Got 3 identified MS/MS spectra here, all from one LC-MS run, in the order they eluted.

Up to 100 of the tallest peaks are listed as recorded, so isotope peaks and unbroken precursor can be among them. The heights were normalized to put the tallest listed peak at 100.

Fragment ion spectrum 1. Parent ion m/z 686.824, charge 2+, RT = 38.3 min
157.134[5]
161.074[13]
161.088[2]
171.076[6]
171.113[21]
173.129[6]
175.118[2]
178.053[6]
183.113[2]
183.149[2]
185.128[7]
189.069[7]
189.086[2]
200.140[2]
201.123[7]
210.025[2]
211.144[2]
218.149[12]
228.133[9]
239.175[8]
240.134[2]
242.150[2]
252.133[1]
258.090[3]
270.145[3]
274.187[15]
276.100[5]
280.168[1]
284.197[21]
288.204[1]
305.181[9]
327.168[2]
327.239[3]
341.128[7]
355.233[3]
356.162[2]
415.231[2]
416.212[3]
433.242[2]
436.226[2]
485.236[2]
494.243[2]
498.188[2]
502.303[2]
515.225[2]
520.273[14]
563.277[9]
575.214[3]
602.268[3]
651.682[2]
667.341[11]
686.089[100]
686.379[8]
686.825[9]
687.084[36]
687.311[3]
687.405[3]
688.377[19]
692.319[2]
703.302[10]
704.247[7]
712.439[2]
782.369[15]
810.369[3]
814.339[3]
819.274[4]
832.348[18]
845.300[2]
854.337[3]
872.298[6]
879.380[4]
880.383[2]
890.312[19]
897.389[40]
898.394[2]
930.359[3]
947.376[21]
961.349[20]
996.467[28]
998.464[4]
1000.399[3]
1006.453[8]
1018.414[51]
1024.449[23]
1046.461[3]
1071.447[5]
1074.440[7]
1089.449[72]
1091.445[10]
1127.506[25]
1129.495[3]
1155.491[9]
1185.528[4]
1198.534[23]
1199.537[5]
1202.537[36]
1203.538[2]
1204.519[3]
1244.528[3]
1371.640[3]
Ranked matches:
1) GILAADESTGSMAK with a sodium ion in place of a proton (+21.982 Da); the site is not settled: 0.90
Ion assignments: 1089.449 y11; 1018.414 y10; 1202.537 y12; 1127.506 a12; 1024.449 b11; 947.376 y9; 284.197 b3; 171.113 b2; 218.149 y2; 1155.491 b12; 563.277 b6; 686.825 precursor 2+; 1006.453 b11-H2O; 185.128 internal LA; 201.123 y2-NH3; 171.076 internal ST-H2O; 276.100 internal GSM; 1071.447 y11-H2O; 157.134 internal LA-CO; 930.359 y9-NH3; 355.233 b4; 327.239 a4; 1000.399 y10-H2O; 810.369 y8; 258.090 internal GSM-H2O; 692.319 b7; 1203.538 y12 isotope; 189.086 internal ST; 200.140 y2-H2O; 436.226 y4

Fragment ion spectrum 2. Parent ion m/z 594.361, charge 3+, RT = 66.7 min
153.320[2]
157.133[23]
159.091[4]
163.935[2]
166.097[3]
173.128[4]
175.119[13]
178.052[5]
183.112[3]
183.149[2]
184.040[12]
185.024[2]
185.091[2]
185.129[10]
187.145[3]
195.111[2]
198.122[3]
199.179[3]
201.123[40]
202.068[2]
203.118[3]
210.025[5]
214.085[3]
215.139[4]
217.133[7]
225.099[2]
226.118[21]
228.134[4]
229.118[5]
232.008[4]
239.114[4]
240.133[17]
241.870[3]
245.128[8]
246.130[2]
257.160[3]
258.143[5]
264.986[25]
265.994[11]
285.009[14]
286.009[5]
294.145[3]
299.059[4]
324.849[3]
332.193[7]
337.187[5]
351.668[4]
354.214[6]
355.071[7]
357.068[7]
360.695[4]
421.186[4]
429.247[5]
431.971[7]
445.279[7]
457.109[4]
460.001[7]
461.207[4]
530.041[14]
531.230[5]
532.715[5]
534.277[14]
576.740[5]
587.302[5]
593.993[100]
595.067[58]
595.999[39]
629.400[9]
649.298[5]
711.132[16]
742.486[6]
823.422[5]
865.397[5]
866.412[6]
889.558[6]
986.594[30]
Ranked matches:
1) ALEKPQKPFLAILGGAK: 0.85
Matched intensity: 22% | Bonds covered: 7 of 16 | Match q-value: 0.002
Ion assignments: 201.123 y2-NH3; 986.594 y10; 157.133 a2; 185.129 b2; 629.400 y7; 332.193 y4; 445.279 y5; 889.558 y9; 742.486 y8; 354.214 internal KPQ; 258.143 y3-NH3; 228.134 internal LGG; 257.160 y3-H2O

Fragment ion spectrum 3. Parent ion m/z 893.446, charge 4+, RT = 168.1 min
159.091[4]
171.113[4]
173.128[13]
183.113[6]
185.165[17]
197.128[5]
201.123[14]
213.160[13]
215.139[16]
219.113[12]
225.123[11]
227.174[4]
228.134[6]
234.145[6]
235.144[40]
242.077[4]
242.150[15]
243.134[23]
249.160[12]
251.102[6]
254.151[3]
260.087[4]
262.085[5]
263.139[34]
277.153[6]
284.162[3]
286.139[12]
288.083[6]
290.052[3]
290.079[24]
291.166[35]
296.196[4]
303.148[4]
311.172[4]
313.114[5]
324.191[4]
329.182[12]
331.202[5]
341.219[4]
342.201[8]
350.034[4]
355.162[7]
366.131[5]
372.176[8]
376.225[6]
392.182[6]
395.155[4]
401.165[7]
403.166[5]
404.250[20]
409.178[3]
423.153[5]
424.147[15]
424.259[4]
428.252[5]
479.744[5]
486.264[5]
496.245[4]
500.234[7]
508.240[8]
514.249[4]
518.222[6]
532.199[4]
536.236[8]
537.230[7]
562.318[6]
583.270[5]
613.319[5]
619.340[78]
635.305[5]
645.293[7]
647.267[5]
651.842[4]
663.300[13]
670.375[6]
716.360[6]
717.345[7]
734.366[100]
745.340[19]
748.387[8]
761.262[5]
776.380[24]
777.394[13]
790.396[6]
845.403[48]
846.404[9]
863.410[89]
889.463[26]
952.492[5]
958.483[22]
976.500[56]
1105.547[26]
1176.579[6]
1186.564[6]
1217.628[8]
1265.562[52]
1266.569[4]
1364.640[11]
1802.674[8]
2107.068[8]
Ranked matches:
1) VYIDDGLISLQVLEIGSDYLVC[+57.0215]EIEN[+0.9840]GGTLGSK: 0.99
Matched intensity: 81% | Bonds covered: 17 of 32 | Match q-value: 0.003
Ion assignments: 734.366 y8; 863.410 y9; 619.340 y7; 976.500 b9; 1265.562 y12; 845.403 y9-H2O; 235.144 a2; 291.166 y3; 263.139 b2; 1105.547 y11; 889.463 b8; 776.380 b7; 290.079 internal C[+57.0215]E; 243.134 internal LE; 958.483 b9-H2O; 404.250 y4; 185.165 internal VL-CO; 215.139 internal TL; 242.150 internal LQ; 201.123 internal IS; 173.128 internal IS-CO; 663.300 b6; 213.160 internal VL; 249.160 internal YI-CO; 286.139 internal DGL; 329.182 internal SLQ; 225.123 internal LE-H2O; 1364.640 y13; 846.404 y9-H2O isotope; 748.387 a7; 1217.628 b11; 342.201 internal VLE; 372.176 internal EIE; 401.165 internal IDDG; 717.345 y8-NH3; 645.293 b6-H2O; 183.113 internal IS-H2O; 376.225 b3; 392.182 internal YID; 288.083 internal DDG; 228.134 internal QV; 234.145 y2; 716.360 y8-H2O; 562.318 y6; 277.153 internal YI; 197.128 internal TL-H2O; 366.131 internal SDY; 428.252 internal SLQV; 403.166 internal C[+57.0215]EI; 635.305 a6; 423.153 internal GSDY; 479.744 y10-H2O 2+; 262.085 internal C[+57.0215]E-CO; 260.087 internal GSD; 242.077 internal GSD-H2O; 311.172 internal SLQ-H2O; 341.219 internal LQV; 324.191 internal VLE-H2O; 171.113 internal GL; 1266.569 y12 isotope; 227.174 internal LI

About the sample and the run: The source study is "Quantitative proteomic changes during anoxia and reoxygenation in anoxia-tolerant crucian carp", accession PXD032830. Digestion enzyme: trypsin. MS/MS acquired on Q Exactive.